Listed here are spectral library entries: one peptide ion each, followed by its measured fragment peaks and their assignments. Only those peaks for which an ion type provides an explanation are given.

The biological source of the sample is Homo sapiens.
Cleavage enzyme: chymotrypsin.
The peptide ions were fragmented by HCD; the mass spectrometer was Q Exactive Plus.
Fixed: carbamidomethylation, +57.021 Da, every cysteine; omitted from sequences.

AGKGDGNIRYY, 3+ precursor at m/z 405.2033
• 101.071,13% "a2"
• 112.087,8% "imm(R-NH3)"
• 120.081,97% "b3-H2O^2+"
• 129.066,8% "b2"
• 136.076,100% "imm(Y)"
• 182.081,35% "y1"
• 240.134,11% "b3-NH3"
• 426.720,22% "b9-NH3^2+"
• 435.235,14% "b9^2+"
• 486.230,14% "b6"
• 501.245,63% "y3"
• 563.271,24% "y10-NH3^2+"
• 583.241,9% "b7-NH3"
• 600.270,11% "b7"
• 614.329,30% "y4"
• 768.363,8% "y6-NH3"
• 940.415,20% "y8-NH3"
Certainty: 99%